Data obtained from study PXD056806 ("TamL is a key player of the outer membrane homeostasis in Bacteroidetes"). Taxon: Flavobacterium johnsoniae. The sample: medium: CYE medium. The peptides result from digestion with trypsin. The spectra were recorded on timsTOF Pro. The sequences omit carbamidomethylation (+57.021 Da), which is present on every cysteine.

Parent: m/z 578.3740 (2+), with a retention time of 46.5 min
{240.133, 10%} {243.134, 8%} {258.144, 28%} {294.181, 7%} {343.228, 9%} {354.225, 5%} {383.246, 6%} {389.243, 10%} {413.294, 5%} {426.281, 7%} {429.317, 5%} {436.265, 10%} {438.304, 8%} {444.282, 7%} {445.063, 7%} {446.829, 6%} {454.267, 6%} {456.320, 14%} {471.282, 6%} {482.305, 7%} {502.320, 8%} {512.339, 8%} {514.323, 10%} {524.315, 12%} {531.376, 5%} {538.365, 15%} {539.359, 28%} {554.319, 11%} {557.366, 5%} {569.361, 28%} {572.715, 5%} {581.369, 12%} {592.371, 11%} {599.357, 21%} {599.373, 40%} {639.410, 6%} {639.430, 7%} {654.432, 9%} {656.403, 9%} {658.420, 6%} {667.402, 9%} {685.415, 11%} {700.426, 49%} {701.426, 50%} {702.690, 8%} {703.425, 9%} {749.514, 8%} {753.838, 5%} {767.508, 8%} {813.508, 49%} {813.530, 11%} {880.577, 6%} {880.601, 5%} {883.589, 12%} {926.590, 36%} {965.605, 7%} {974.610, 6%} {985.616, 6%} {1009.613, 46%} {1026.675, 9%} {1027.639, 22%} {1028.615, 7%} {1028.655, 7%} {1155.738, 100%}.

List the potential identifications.
1. KTLITPIIEK (confident)

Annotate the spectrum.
[(389.243, "y3"), (502.320, "y4"), (599.373, "y5"), (700.426, "y6"), (813.508, "y7"), (926.590, "y8"), (1027.639, "y9"), (514.323, "y9(2+)"), (343.228, "b3"), (456.320, "b4"), (557.366, "b5"), (767.508, "b7"), (880.577, "b8"), (1009.613, "b9"), (258.144, "y2-H2O"), (581.369, "y5-H2O"), (438.304, "b4-H2O"), (539.359, "b5-H2O"), (569.361, "parent-H2O(2+)"), (1155.738, "parent"), (243.134, "int. IE")]